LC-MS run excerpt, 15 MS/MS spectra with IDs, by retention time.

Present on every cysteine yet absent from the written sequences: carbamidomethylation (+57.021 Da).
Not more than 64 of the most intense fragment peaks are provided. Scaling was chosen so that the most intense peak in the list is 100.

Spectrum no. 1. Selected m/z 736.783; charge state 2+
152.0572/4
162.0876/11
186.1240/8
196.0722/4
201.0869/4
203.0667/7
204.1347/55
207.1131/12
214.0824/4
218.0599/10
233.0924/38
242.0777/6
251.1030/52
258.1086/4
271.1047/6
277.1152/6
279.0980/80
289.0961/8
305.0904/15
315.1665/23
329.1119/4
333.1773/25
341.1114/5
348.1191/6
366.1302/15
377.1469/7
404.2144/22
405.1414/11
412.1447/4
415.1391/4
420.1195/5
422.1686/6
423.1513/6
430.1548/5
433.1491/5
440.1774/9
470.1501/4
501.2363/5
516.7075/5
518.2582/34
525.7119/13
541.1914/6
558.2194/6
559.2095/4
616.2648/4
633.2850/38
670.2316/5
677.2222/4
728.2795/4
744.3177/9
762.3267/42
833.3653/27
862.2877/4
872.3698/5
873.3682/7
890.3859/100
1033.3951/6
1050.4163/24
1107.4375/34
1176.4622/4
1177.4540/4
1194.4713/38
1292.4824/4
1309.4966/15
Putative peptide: YDSGCGAEDNAEGK
Probability correct: 99%
Elemental formula: C57H85N17O27S; Calculated mass: 1471.5522 Da; From protein: Ser/Thr protein phosphatase/nucleotidase, putative (SPO2904, Q5LPE4); Measured neutral mass: 1471.551 Da; Residues the ladder does not order: G13-K14
Interpreted peaks: 186.1240 = y2-H2O, 201.0869 = int AE, 203.0667 = int DS, 204.1347 = y2, 218.0599 = int GC, 251.1030 = a2, 258.1086 = int GAE, 279.0980 = b2, 289.0961 = int CGA, 305.0904 = int SGC, 315.1665 = y3-H2O, 333.1773 = y3, 348.1191 = b3-H2O, 366.1302 = b3, 404.2144 = y4, 405.1414 = b4-H2O, 420.1195 = int DSGC, 423.1513 = b4, 430.1548 = int AEDN, 501.2363 = y5-NH3, 516.7075 = y10-H2O^2+, 518.2582 = y5, 525.7119 = y10^2+, 633.2850 = y6, 744.3177 = y7-H2O, 762.3267 = y7, 833.3653 = y8, 872.3698 = y9-H2O, 890.3859 = y9, 1033.3951 = y10-NH3, 1050.4163 = y10, 1107.4375 = y11, 1176.4622 = y12-H2O, 1177.4540 = y12-NH3, 1194.4713 = y12, 1292.4824 = y13-NH3, 1309.4966 = y13

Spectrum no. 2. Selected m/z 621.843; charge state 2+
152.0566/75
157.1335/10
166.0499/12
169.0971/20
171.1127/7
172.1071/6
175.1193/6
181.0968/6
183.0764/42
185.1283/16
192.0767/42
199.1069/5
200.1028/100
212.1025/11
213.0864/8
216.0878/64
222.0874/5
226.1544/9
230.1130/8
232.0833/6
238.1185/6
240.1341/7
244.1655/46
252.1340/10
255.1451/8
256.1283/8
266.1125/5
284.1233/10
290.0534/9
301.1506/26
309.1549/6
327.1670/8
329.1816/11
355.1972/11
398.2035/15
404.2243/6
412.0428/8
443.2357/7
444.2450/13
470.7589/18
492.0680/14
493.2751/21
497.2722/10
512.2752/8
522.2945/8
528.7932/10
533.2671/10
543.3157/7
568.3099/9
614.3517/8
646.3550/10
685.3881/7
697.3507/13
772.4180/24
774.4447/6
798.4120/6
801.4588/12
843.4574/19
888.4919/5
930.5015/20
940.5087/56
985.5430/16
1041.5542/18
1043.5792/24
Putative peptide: AQIEAARDQLK
Probability correct: 90%
Elemental formula: C52H91N17O18; Calculated mass: 1241.6728 Da; From protein: NIF system FeS cluster assembly NifU N-terminal domain-containing protein (SPO1683, Q5LST3); Measured neutral mass: 1241.671 Da; Residues the ladder does not order: A1-Q2, A5-K11
Interpreted peaks: 172.1071 = a2, 183.0764 = b2-NH3, 200.1028 = b2, 522.2945 = y9^2+, 801.4588 = y7, 930.5015 = y8, 1043.5792 = y9
Another precursor seems to contribute: AQTPASAAVAEPK/2 at m/z 620.83, with 244.1655 = y2, 301.1506 = b3, 398.2035 = b4, 444.2450 = y4, 543.3157 = y5, 614.3517 = y6, 685.3881 = y7, 772.4180 = y8, 843.4574 = y9, 940.5087 = y10, 1041.5542 = y11

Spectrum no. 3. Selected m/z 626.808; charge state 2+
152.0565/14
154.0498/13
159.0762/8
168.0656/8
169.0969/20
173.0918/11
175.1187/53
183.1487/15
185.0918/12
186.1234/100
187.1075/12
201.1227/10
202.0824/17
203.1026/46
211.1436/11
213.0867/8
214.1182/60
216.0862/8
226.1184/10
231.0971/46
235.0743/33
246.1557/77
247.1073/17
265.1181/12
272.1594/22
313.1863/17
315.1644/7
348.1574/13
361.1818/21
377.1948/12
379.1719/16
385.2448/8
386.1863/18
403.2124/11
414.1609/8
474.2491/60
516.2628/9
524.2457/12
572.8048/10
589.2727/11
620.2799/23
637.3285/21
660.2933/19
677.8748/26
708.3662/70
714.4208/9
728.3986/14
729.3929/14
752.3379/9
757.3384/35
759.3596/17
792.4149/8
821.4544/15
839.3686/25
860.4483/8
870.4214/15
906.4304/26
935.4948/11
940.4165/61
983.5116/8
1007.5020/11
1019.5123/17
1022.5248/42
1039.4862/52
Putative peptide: TESNIALYDAR
Probability correct: 90%
Elemental formula: C53H85N15O20; Calculated mass: 1251.6095 Da; From protein: Surface lipoprotein assembly modifier C-terminal domain-containing protein (SPO1271, Q5LTY9); Measured neutral mass: 1251.601 Da; Residues the ladder does not order: T1-E2
Interpreted peaks: 175.1187 = y1, 203.1026 = a2, 213.0867 = b2-H2O, 231.0971 = b2, 246.1557 = y2, 315.1644 = int SNI, 361.1818 = y3, 414.1609 = b4-H2O, 524.2457 = y4, 637.3285 = y5, 708.3662 = y6, 821.4544 = y7, 935.4948 = y8, 1022.5248 = y9

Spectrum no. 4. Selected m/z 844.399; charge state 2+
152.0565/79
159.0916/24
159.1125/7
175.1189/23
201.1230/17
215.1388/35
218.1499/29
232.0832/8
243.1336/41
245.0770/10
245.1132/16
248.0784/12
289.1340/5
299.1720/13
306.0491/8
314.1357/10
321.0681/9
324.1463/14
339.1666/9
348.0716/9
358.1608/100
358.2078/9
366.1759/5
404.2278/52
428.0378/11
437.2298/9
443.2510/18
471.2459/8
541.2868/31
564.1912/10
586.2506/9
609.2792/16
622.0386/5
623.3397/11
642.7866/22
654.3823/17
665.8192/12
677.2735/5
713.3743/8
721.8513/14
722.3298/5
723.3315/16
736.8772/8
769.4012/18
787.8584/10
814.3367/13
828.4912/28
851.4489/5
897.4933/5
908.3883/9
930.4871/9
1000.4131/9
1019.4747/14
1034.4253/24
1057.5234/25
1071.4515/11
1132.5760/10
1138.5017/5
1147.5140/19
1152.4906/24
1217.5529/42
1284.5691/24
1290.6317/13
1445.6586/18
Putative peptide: IEDICCKDIHWAK
Probability correct: 99%
Elemental formula: C73H114N20O22S2; Calculated mass: 1686.7858 Da; From protein: FeS assembly protein SufD (SPO2017, Q5LRV6); Measured neutral mass: 1686.783 Da; Residues the ladder does not order: A12-K13
Interpreted peaks: 159.0916 = imm(W), 201.1230 = y2-NH3, 215.1388 = a2, 218.1499 = y2, 243.1336 = b2, 245.0770 = int ED, 289.1340 = int CK, 321.0681 = int CC, 324.1463 = int HW, 358.1608 = b3, 366.1759 = int DIH, 404.2278 = y3, 437.2298 = int IHW, 443.2510 = a4, 471.2459 = b4, 541.2868 = y4, 564.1912 = int CCKD, 609.2792 = y9^2+, 642.7866 = b10^2+, 665.8192 = y10^2+, 723.3315 = y11^2+, 769.4012 = y6, 787.8584 = y12^2+, 897.4933 = y7, 1034.4253 = b8, 1057.5234 = y8, 1147.5140 = b9, 1217.5529 = y9, 1284.5691 = b10, 1445.6586 = y11

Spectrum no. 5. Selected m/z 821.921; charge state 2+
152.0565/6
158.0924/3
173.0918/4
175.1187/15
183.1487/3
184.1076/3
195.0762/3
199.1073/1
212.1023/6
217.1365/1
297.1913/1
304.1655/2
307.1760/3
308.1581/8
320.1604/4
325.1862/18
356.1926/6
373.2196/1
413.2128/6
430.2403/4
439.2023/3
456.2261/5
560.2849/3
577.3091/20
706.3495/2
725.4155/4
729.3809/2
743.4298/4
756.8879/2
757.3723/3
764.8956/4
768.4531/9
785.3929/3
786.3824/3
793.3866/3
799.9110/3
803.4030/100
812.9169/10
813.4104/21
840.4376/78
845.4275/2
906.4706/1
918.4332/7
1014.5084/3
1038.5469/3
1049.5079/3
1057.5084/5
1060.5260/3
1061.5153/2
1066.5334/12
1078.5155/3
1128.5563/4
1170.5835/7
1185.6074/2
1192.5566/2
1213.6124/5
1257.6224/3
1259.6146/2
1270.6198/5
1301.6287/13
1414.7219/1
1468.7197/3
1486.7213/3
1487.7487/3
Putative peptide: NPIMLRDPEFGPTR
Probability correct: 99%
Elemental formula: C72H115N21O21S; Calculated mass: 1641.8297 Da; From protein: Antifreeze protein, type I (SPO2988, Q5LP62); Measured neutral mass: 1641.827 Da; Residues the ladder does not order: L5-R6, P12-T13
Interpreted peaks: 158.0924 = y1-NH3, 175.1187 = y1, 184.1076 = a2, 195.0762 = b2-NH3, 199.1073 = int PT, 212.1023 = b2, 297.1913 = a3, 307.1760 = b3-H2O, 308.1581 = b3-NH3, 325.1862 = b3, 356.1926 = y3-NH3, 373.2196 = y3, 413.2128 = y4-NH3, 430.2403 = y4, 439.2023 = b4-NH3, 456.2261 = b4, 560.2849 = y5-NH3, 577.3091 = y5, 706.3495 = y6, 725.4155 = b6, 764.8956 = y13^2+, 785.3929 = y7-H2O, 786.3824 = y7-NH3, 803.4030 = y7, 812.9169 = prec-H2O^2+, 813.4104 = prec-NH3^2+, 840.4376 = b7, 918.4332 = y8, 1049.5079 = b9-NH3, 1057.5084 = y9-NH3, 1066.5334 = b9, 1170.5835 = y10-NH3, 1270.6198 = b11, 1301.6287 = y11-NH3, 1414.7219 = y12-NH3, 1468.7197 = b13

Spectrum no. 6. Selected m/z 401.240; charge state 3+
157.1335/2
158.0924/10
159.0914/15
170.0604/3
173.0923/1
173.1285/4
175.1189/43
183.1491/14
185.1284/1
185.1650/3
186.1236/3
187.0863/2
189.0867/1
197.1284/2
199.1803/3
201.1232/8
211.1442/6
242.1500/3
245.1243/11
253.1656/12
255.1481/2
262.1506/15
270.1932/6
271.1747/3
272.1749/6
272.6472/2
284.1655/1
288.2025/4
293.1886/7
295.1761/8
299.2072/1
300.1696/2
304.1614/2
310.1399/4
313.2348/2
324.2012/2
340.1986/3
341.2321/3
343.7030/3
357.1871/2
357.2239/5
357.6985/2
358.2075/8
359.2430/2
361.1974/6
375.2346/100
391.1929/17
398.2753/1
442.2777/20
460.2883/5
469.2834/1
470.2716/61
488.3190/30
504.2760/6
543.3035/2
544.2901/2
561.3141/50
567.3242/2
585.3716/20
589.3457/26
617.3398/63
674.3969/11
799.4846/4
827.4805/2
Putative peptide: IRAEFPILSR
Probability correct: 99%
Elemental formula: C55H92N16O14; Calculated mass: 1200.6979 Da; From protein: Cysteine desulfurase (sufS, Q5LRV9); Measured neutral mass: 1200.698 Da; Residues the ladder does not order: I1-R2
Interpreted peaks: 158.0924 = y1-NH3, 173.1285 = int LS-CO, 175.1189 = y1, 183.1491 = int PI-CO, 201.1232 = int LS, 211.1442 = int PI, 245.1243 = y2-NH3, 253.1656 = b2-NH3, 262.1506 = y2, 270.1932 = b2, 293.1886 = y5^2+, 300.1696 = b5-H2O^2+, 313.2348 = a3, 324.2012 = b3-NH3, 341.2321 = b3, 357.1871 = int RAE, 357.2239 = y3-H2O, 357.6985 = b6^2+, 358.2075 = y3-NH3, 375.2346 = y3, 442.2777 = a4, 470.2716 = b4, 488.3190 = y4, 585.3716 = y5, 589.3457 = a5, 617.3398 = b5, 799.4846 = a7, 827.4805 = b7

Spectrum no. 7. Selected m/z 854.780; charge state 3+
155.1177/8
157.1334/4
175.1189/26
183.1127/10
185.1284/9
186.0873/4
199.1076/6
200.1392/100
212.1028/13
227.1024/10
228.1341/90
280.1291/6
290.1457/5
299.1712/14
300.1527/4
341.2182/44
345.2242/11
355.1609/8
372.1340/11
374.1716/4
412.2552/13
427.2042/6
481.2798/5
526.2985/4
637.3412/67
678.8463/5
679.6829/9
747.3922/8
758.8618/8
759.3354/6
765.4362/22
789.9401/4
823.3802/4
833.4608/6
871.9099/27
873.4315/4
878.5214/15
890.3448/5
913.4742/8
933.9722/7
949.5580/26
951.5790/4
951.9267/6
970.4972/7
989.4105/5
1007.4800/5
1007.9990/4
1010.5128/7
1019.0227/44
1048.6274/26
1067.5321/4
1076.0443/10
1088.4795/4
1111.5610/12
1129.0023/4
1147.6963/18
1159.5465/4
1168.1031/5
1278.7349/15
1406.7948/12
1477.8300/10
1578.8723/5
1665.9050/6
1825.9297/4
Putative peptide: NIIANPNCSTAQMVVALKPLHDR
Probability correct: 99%
Elemental formula: C109H184N34O33S2; Calculated mass: 2561.3206 Da; From protein: Aspartate-semialdehyde dehydrogenase (asd, Q5LM52); Measured neutral mass: 2561.318 Da; Residues the ladder does not order: N1-I2, P19-L20
Interpreted peaks: 157.1334 = int IA-CO, 175.1189 = y1, 185.1284 = int IA, 186.0873 = int AN, 200.1392 = a2, 212.1028 = int NP, 228.1341 = b2, 290.1457 = y2, 299.1712 = int IAN, 341.2182 = b3, 372.1340 = int PNC, 412.2552 = b4, 427.2042 = y3, 526.2985 = b5, 637.3412 = y5, 765.4362 = y6, 789.9401 = y14^2+, 833.4608 = y15^2+, 878.5214 = y7, 913.4742 = y16^2+, 949.5580 = y8, 970.4972 = y17^2+, 1010.5128 = y18-NH3^2+, 1019.0227 = y18^2+, 1048.6274 = y9, 1067.5321 = y19-NH3^2+, 1076.0443 = y19^2+, 1111.5610 = y20^2+, 1147.6963 = y10, 1168.1031 = y21^2+, 1278.7349 = y11, 1406.7948 = y12, 1477.8300 = y13, 1578.8723 = y14, 1665.9050 = y15, 1825.9297 = y16

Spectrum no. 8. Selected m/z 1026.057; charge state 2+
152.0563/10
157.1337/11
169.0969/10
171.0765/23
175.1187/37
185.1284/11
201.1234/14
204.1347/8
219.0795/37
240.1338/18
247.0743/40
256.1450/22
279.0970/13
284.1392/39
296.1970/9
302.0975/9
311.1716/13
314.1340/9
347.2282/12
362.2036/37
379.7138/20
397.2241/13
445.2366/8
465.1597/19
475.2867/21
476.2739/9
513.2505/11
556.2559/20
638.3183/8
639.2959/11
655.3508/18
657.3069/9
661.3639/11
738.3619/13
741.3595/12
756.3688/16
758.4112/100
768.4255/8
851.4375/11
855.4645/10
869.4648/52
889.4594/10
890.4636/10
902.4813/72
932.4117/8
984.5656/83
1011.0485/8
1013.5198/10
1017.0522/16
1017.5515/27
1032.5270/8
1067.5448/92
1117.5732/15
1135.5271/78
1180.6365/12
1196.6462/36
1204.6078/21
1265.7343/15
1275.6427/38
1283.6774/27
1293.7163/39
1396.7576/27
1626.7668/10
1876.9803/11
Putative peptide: AIEANRLSPDLIPAAAMAAR
Probability correct: 90%
Elemental formula: C88H151N27O27S; Calculated mass: 2050.0993 Da; From protein: HemY domain protein (SPO3851, Q5LLS0); Measured neutral mass: 2050.099 Da; Residues the ladder does not order: A1-I2, A4-R6, P9-D10, P13-A19
Interpreted peaks: 157.1337 = a2, 169.0969 = int PA, 175.1187 = y1, 185.1284 = b2, 201.1234 = int LS, 240.1338 = int PAA, 311.1716 = int PAAA, 513.2505 = int PAAAMA, 638.3183 = b6-NH3, 655.3508 = b6, 768.4255 = b7, 855.4645 = b8, 869.4648 = y17^2+, 984.5656 = y10, 1017.0522 = prec-H2O^2+, 1017.5515 = prec-NH3^2+, 1067.5448 = b10, 1180.6365 = b11, 1196.6462 = y12, 1283.6774 = y13, 1293.7163 = b12, 1396.7576 = y14, 1876.9803 = b19

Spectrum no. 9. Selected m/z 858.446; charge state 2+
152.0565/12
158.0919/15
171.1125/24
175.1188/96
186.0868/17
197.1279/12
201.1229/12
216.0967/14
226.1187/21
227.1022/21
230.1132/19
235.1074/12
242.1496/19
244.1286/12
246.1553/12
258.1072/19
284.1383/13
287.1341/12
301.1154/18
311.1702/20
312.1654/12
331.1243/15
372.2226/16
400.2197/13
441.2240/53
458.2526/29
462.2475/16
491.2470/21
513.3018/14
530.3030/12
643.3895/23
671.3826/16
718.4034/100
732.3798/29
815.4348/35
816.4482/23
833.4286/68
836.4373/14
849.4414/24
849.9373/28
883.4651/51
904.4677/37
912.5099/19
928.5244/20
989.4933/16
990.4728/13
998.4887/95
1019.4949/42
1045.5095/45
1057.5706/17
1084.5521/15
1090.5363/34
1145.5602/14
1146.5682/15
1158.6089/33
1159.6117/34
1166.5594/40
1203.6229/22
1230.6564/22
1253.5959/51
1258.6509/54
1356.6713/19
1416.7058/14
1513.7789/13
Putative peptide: VGSVTARPDDFLPWR
Probability correct: 99%
Elemental formula: C78H118N22O22; Calculated mass: 1714.8791 Da; From protein: type I site-specific deoxyribonuclease (hsdR, Q5LPW4); Measured neutral mass: 1714.877 Da; Residues the ladder does not order: V1-S3, V4-R7, P8-D9, P13-W14
Interpreted peaks: 158.0919 = y1-NH3, 175.1188 = y1, 201.1229 = int VT, 226.1187 = b3-H2O, 244.1286 = b3, 284.1383 = int PW, 441.2240 = y3-NH3, 458.2526 = y3, 643.3895 = a7, 671.3826 = b7, 718.4034 = y5, 833.4286 = y6, 849.4414 = prec-H2O^2+, 849.9373 = prec-NH3^2+, 883.4651 = b9, 998.4887 = b10, 1045.5095 = y8, 1145.5602 = b11, 1146.5682 = b11 M+1, 1258.6509 = b12, 1356.6713 = y11-NH3
Another precursor seems to contribute: ASAGLLITEGAQISAEGK/2 at m/z 858.46, with 230.1132 = b3, 287.1341 = b4, 400.2197 = b5, 491.2470 = y5, 513.3018 = b6, 989.4933 = y10, 1090.5363 = y11, 1203.6229 = y12

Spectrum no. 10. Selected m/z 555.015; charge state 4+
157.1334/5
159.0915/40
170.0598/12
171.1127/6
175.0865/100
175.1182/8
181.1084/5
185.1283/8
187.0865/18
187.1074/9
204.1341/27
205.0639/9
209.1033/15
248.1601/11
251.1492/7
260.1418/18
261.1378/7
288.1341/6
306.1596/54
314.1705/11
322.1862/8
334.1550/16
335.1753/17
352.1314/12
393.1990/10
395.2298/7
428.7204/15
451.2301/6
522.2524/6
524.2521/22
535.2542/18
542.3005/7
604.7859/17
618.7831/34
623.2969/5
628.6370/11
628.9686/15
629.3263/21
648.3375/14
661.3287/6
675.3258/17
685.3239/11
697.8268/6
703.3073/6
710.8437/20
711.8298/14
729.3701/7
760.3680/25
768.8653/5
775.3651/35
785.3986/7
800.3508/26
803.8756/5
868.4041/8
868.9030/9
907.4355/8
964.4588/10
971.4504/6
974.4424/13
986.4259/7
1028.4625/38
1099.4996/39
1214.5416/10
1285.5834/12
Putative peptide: FWGQDRLDDLDAHLAEMKG
Probability correct: 90%
Elemental formula: C97H145N27O31S; Calculated mass: 2216.0321 Da; From protein: 2-hydroxychromene-2-carboxylate isomerase (nahD, Q5LNP5); Measured neutral mass: 2216.031 Da; Residues the ladder does not order: F1-W2, G3-D11, A15-E16, K18-G19
Interpreted peaks: 159.0915 = imm(W), 187.1074 = y2-NH3, 204.1341 = y2, 306.1596 = a2, 314.1705 = int LAE, 322.1862 = int AHL, 334.1550 = b2, 335.1753 = y3, 393.1990 = y7^2+, 428.7204 = y8^2+, 451.2301 = int HLAE, 535.2542 = y5, 628.6370 = y17^3+, 628.9686 = y17^3+ M+1, 648.3375 = y6, 785.3986 = y7, 868.4041 = b15-H2O^2+, 868.9030 = b15-NH3^2+

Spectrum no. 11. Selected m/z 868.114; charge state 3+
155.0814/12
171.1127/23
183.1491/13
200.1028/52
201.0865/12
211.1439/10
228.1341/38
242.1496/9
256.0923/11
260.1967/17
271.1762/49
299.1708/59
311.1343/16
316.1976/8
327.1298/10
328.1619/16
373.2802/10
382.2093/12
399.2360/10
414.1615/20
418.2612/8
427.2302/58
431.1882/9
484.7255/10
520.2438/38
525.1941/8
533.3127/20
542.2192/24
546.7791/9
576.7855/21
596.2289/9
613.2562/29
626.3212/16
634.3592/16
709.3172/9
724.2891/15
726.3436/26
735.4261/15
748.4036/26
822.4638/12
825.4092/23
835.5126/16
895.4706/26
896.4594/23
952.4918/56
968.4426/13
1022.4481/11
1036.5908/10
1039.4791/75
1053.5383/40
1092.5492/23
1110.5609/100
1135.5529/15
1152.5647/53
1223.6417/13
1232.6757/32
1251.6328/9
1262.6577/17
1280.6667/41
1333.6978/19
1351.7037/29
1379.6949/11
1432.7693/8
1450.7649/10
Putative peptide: AGAVQPSNDQALVAGLGTGFNTCLLK
Probability correct: 98%
Elemental formula: C112H184N32O37S; Calculated mass: 2601.3221 Da; From protein: Glucokinase, putative (SPO0864, Q5LV38); Measured neutral mass: 2601.320 Da; Residues the ladder does not order: A1-A3, P6-Q10, L25-K26
Interpreted peaks: 171.1127 = int AV, 200.1028 = b3, 228.1341 = int VQ, 242.1496 = int AGL, 260.1967 = y2, 271.1762 = a4, 299.1708 = b4, 373.2802 = y3, 399.2360 = a5, 414.1615 = int PSND, 427.2302 = b5, 533.3127 = y4, 542.2192 = int PSNDQ, 546.7791 = y10-H2O^2+, 613.2562 = int PSNDQA, 634.3592 = y5, 748.4036 = y6, 895.4706 = y7, 952.4918 = y8, 968.4426 = b10, 1022.4481 = b11-NH3, 1039.4791 = b11, 1053.5383 = y9, 1092.5492 = y10-H2O, 1110.5609 = y10, 1152.5647 = b12, 1223.6417 = y11, 1251.6328 = b13, 1262.6577 = y12-H2O, 1280.6667 = y12, 1333.6978 = y13-H2O, 1351.7037 = y13, 1379.6949 = b15, 1432.7693 = y14-H2O, 1450.7649 = y14

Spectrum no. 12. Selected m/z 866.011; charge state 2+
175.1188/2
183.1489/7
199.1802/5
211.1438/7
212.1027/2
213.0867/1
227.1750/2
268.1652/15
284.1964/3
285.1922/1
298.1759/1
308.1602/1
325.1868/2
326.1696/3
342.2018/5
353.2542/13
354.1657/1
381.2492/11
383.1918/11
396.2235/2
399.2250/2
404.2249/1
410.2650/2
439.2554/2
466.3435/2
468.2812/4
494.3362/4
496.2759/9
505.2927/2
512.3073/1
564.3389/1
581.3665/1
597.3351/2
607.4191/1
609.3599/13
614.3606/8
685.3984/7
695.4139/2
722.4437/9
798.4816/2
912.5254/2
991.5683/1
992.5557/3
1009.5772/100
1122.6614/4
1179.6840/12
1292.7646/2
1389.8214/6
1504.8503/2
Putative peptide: LIDPLGIPNIAPLSAAR
Probability correct: 99%
Elemental formula: C79H135N21O22; Calculated mass: 1730.0091 Da; From protein: Branched-chain amino acid ABC transporter, periplasmic substrate-binding protein (SPO1846, Q5LSC2); Measured neutral mass: 1730.007 Da; Residues the ladder does not order: P12-L13, S14-A16
Interpreted peaks: 175.1188 = y1, 183.1489 = int PL-CO, 199.1802 = a2, 211.1438 = int PL, 212.1027 = int PN, 213.0867 = int DP, 227.1750 = b2, 268.1652 = int PLG, 284.1964 = int LGI, 298.1759 = int PLS, 325.1868 = int IPN, 326.1696 = int IDP, 342.2018 = b3, 381.2492 = int PLGI, 383.1918 = int DPLG, 396.2235 = int PNIA, 404.2249 = y4, 439.2554 = b4, 505.2927 = y10^2+, 581.3665 = a6, 597.3351 = y6-NH3, 609.3599 = b6, 614.3606 = y6, 685.3984 = y7, 695.4139 = y14^2+, 722.4437 = b7, 798.4816 = y8, 912.5254 = y9, 991.5683 = y10-H2O, 992.5557 = y10-NH3, 1009.5772 = y10, 1122.6614 = y11, 1179.6840 = y12, 1292.7646 = y13, 1389.8214 = y14, 1504.8503 = y15

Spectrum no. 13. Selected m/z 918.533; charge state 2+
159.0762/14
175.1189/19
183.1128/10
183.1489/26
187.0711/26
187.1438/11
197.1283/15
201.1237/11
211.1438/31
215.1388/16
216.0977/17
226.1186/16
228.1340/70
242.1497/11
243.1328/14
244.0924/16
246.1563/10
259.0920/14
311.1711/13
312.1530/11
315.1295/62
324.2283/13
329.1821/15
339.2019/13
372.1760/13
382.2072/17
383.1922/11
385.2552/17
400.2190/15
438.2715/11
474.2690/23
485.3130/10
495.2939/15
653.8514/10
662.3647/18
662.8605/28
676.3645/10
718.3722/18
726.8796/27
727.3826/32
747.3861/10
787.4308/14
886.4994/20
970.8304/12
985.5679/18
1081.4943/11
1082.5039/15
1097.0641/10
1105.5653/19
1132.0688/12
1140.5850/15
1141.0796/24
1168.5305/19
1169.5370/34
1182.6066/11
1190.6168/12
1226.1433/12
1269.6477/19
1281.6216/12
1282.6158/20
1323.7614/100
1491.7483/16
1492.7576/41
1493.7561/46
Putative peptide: ALGTGLPQLVVSSLDLPR
Probability correct: 90%
Elemental formula: C82H142N22O25; Calculated mass: 1835.0516 Da; From protein: Non-ribosomal peptide synthase (SPO0849, Q5LV53); Measured neutral mass: 1835.051 Da; Residues the ladder does not order: A1-G3, T4-G5, P7-L9, S12-D15, L16-P17
Interpreted peaks: 175.1189 = y1, 242.1497 = b3, 382.2072 = b5-H2O, 385.2552 = y3, 400.2190 = b5, 495.2939 = b6-H2O, 787.4308 = y7, 886.4994 = y8, 985.5679 = y9, 1323.7614 = y12

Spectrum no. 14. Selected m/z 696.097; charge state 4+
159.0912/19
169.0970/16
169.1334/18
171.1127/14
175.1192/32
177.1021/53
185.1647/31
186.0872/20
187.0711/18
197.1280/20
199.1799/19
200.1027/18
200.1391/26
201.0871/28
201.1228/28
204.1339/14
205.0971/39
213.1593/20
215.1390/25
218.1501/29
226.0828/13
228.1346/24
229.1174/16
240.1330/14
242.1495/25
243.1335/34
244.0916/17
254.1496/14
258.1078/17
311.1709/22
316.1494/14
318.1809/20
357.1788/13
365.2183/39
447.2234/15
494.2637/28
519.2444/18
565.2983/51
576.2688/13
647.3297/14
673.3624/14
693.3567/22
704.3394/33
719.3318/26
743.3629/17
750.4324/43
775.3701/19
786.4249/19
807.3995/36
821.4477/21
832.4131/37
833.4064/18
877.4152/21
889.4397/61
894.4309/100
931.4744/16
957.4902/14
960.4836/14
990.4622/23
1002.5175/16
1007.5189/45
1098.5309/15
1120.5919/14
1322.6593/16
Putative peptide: GFIEEQAGGTLENLSDILSNQAEFAK
Probability correct: 99%
Elemental formula: C121H189N31O44; Calculated mass: 2780.3505 Da; From protein: Cobaltochelatase subunit CobT (SPO2855, Q5LPJ3); Measured neutral mass: 2780.359 Da; Residues the ladder does not order: G1-F2, Q6-T10, L11-L14, S15-D16, A25-K26
Interpreted peaks: 177.1021 = a2, 186.0872 = int AGG, 200.1391 = y2-H2O, 201.1228 = y2-NH3, 205.0971 = b2, 218.1501 = y2, 316.1494 = int LSD, 318.1809 = b3, 357.1788 = int LEN, 365.2183 = y3, 447.2234 = b4, 494.2637 = y4, 519.2444 = int FIEE, 565.2983 = y5, 576.2688 = b5, 693.3567 = y6, 807.3995 = y7, 894.4309 = y8, 990.4622 = b10, 1007.5189 = y9, 1120.5919 = y10, 1322.6593 = y12

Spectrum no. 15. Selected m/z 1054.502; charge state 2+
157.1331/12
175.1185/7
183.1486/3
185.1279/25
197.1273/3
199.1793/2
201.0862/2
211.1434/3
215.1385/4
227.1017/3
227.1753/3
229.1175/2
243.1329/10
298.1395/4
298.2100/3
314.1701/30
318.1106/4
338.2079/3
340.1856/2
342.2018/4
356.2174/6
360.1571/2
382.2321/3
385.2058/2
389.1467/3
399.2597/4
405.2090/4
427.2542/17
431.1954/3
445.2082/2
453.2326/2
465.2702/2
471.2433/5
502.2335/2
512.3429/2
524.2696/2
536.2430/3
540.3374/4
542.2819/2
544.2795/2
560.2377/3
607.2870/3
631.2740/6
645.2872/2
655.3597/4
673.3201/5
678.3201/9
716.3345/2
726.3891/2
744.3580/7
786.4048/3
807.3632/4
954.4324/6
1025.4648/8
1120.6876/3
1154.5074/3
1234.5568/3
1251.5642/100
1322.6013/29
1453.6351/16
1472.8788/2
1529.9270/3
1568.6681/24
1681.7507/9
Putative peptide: ALELLDMAPEAFEAAMTER
Probability correct: 99%
Elemental formula: C91H146N22O31S2; Calculated mass: 2106.9966 Da; From protein: 2-octaprenyl-6-methoxyphenol hydroxylase, putative (SPO1371, Q5LTP2); Measured neutral mass: 2106.989 Da; Residues the ladder does not order: A1-L2, T17-E18
Interpreted peaks: 157.1331 = a2, 175.1185 = y1, 185.1279 = b2, 199.1793 = int LL-CO, 201.0862 = int EA, 215.1385 = int LE-CO, 227.1017 = int PE, 227.1753 = int LL, 229.1175 = int LD, 243.1329 = int LE, 298.1395 = int APE, 314.1701 = b3, 318.1106 = int DMA, 338.2079 = int LEL-H2O, 342.2018 = int LLD, 356.2174 = int LEL, 360.1571 = int LDM, 399.2597 = a4, 405.2090 = y3, 427.2542 = b4, 431.1954 = int LDMA, 445.2082 = int PEAF, 471.2433 = int ELLD, 512.3429 = a5, 536.2430 = y4, 540.3374 = b5, 607.2870 = y5, 645.2872 = int PEAFEA, 655.3597 = b6, 678.3201 = y6, 786.4048 = b7, 807.3632 = y7, 954.4324 = y8, 1025.4648 = y9, 1154.5074 = y10, 1251.5642 = y11, 1322.6013 = y12, 1453.6351 = y13, 1568.6681 = y14, 1681.7507 = y15

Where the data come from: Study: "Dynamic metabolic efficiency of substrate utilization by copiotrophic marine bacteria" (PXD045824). Species listed for the study: Alteromonas macleodii and Ruegeria pomeroyi DSS-3. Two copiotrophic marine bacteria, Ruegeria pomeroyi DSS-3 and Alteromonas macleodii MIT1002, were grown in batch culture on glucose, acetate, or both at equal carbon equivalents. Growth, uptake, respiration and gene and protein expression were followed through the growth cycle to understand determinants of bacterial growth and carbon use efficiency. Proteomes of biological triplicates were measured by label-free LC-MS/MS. Sample conditions: strain: DSS-3; material: cells; medium: glucose + acetate. Digest: trypsin. Spectra from Orbitrap Fusion.